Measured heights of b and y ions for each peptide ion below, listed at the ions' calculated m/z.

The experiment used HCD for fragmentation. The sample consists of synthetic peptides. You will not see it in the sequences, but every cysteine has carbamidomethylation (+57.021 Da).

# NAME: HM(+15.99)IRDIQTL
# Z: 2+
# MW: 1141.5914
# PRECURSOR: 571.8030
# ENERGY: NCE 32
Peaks
455.732 (100%) b7^2
858.504 (58%) y7
233.150 (39%) y2
1005.540 (37%) y8
910.456 (35%) b7
506.256 (35%) b8^2
335.160 (26%) b5^2
782.398 (23%) b6
285.102 (19%) b2
745.420 (18%) y6
132.102 (15%) y1
391.703 (15%) b6^2
669.314 (14%) b5
1011.504 (5%) b8
554.287 (5%) b4
361.208 (2%) y3
398.186 (2%) b3
//

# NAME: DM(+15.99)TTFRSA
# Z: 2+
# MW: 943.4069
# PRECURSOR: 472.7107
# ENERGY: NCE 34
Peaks
682.352 (100%) y6
581.304 (67%) y5
480.257 (42%) y4
263.070 (32%) b2
333.188 (15%) y3
177.087 (5%) y2
364.117 (4%) b3
291.156 (4%) y5^2
415.197 (1%) y7^2
384.671 (1%) b6^2
//

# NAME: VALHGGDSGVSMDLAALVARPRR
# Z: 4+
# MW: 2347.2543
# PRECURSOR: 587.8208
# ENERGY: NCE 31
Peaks
619.378 (100%) y11^2
728.414 (97%) y13^2
794.379 (48%) b9
505.323 (48%) y9^2
684.898 (46%) y12^2
561.865 (42%) y10^2
893.448 (25%) b10
175.119 (19%) y1
469.804 (19%) y8^2
485.945 (17%) y13^3
980.480 (9%) b11
689.029 (9%) y20^3
456.935 (8%) y12^3
490.743 (8%) b11^2
171.113 (7%) b2
421.256 (6%) b4
650.326 (5%) b7
806.459 (5%) y15^2
397.693 (5%) b9^2
750.403 (5%) y22^3
777.948 (4%) y14^2
613.777 (3%) b13^2
413.254 (3%) y11^3
434.285 (3%) y7^2
1226.547 (3%) b13
556.264 (3%) b12^2
566.986 (3%) y16^3
643.343 (2%) y19^3
478.277 (2%) b5
725.388 (2%) b22^3
447.227 (2%) b10^2
374.912 (2%) y10^3
//

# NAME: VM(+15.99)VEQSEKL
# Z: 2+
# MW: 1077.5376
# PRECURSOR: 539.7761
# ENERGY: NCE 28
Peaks
832.441 (100%) y7
247.111 (43%) b2
733.373 (31%) y6
979.477 (20%) y8
490.242 (16%) y8^2
260.197 (13%) y2
346.180 (12%) b3
604.330 (10%) y5
476.271 (10%) y4
475.222 (6%) b4
819.355 (5%) b7
603.281 (4%) b5
389.239 (3%) y3
132.102 (3%) y1
690.313 (2%) b6
474.229 (1%) b8^2
947.450 (1%) b8
416.724 (1%) y7^2
//

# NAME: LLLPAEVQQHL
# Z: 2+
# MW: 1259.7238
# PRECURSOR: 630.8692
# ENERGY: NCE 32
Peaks
921.479 (100%) y8
227.175 (92%) b2
461.243 (89%) y8^2
824.426 (23%) y7
517.785 (22%) y9^2
753.389 (15%) y6
1034.563 (12%) y9
525.278 (11%) y4
624.346 (11%) y5
269.161 (9%) y2
397.219 (9%) y3
340.259 (6%) b3
132.102 (2%) y1
1147.647 (1%) y10
//

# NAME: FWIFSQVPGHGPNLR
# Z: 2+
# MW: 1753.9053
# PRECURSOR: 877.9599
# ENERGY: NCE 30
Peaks
847.453 (100%) y8
334.155 (42%) b2
1308.681 (32%) y12
1161.612 (28%) y11
946.522 (14%) y9
556.320 (12%) y5
1421.765 (10%) y13
447.239 (10%) b3
908.466 (10%) b7
711.386 (7%) y13^2
175.119 (6%) y1
654.844 (5%) y12^2
750.401 (5%) y7
1074.580 (5%) y10
//

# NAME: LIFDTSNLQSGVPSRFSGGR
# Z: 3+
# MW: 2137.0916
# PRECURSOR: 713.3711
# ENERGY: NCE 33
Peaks
956.469 (100%) y18^2
825.421 (44%) y16^2
882.935 (40%) y17^2
227.175 (28%) b2
774.898 (24%) y15^2
617.818 (17%) y12^2
731.381 (15%) y14^2
674.360 (10%) y13^2
432.228 (10%) y8^2
553.789 (10%) y11^2
175.119 (5%) y1
1013.011 (5%) y19^2
510.273 (5%) y10^2
766.395 (3%) y7
863.448 (2%) y8
376.194 (2%) y4
523.262 (2%) y5
481.762 (1%) y9^2
374.244 (1%) b3
791.393 (1%) b7
289.162 (1%) y3
//

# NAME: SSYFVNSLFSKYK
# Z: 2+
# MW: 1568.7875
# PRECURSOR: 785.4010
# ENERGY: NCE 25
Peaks
986.531 (100%) y8
1085.599 (87%) y9
698.369 (71%) y11^2
616.837 (46%) y10^2
1232.667 (43%) y10
338.135 (43%) b3
485.203 (40%) b4
872.488 (36%) y7
147.113 (33%) y1
672.372 (33%) y5
741.885 (24%) y12^2
525.303 (20%) y4
310.176 (17%) y2
1423.689 (15%) b12
584.271 (14%) b5
543.303 (10%) y9^2
438.271 (8%) y3
175.071 (6%) b2
//

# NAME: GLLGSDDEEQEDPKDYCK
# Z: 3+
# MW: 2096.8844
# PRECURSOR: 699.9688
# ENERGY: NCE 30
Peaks
907.855 (100%) y15^2
810.381 (55%) y6
171.113 (37%) b2
879.344 (29%) y14^2
964.397 (24%) y16^2
405.694 (19%) y6^2
835.828 (16%) y13^2
925.408 (13%) y7
585.234 (12%) y4
778.315 (12%) y12^2
307.143 (11%) y2
470.207 (11%) y3
1054.451 (10%) y8
147.113 (10%) y1
284.197 (10%) b3
720.801 (7%) y11^2
1182.510 (6%) y9
//

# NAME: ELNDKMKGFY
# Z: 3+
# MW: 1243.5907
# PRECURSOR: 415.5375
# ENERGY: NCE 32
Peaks
182.081 (100%) y1
514.266 (24%) y4
645.307 (19%) y5
501.739 (18%) y8^2
444.718 (15%) y7^2
329.150 (12%) y2
773.401 (11%) y6
387.204 (10%) y6^2
558.281 (5%) y9^2
//

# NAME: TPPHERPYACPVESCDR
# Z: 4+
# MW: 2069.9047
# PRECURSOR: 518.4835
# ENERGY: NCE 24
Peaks
605.277 (100%) b10^2
666.251 (61%) y5
537.209 (29%) y4
703.338 (19%) b12^2
403.854 (12%) b10^3
653.803 (6%) b11^2
525.262 (5%) b9^2
450.177 (5%) y3
431.690 (4%) y7^2
436.205 (3%) b11^3
269.108 (3%) y4^2
767.859 (3%) b13^2
624.942 (3%) y15^3
175.119 (3%) y1
199.108 (3%) b2
290.146 (2%) y2
765.320 (1%) y6
469.228 (1%) b12^3
333.629 (1%) y5^2
//

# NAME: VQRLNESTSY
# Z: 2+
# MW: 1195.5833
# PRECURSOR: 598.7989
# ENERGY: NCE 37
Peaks
182.081 (100%) y1
269.113 (66%) y2
740.405 (37%) b6
384.235 (24%) b3
611.362 (24%) b5
827.437 (18%) b7
228.134 (14%) b2
928.485 (12%) b8
370.706 (10%) b6^2
497.319 (7%) b4
969.464 (6%) y8
306.185 (6%) b5^2
1015.517 (6%) b9
414.222 (2%) b7^2
1097.522 (2%) y9
370.161 (2%) y3
457.193 (1%) y4
//

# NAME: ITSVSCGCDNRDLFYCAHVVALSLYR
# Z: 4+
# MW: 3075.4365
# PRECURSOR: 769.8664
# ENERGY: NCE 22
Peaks
215.139 (100%) b2
954.776 (99%) y24^3
892.742 (54%) y22^3
988.458 (28%) y25^3
925.765 (16%) y23^3
863.731 (12%) y21^3
810.388 (11%) y20^3
821.488 (9%) y7
699.695 (7%) y17^3
401.239 (7%) b4
302.171 (6%) b3
722.420 (4%) y6
529.311 (3%) y9^2
726.377 (3%) y12^2
488.271 (3%) b5
538.298 (3%) y4
920.556 (3%) y8
752.659 (3%) b19^3
799.911 (2%) y13^2
651.382 (2%) y5
791.381 (2%) y19^3
175.119 (2%) y1
739.822 (1%) b13^2
648.302 (1%) b6
644.845 (1%) y11^2
856.453 (1%) y14^2
451.266 (1%) y3
719.636 (1%) b18^3
738.037 (1%) y18^3
564.830 (1%) y10^2
980.381 (1%) b9
809.361 (1%) b21^3
785.682 (1%) b20^3
865.354 (1%) b8
338.182 (1%) y2
625.766 (1%) b11^2
//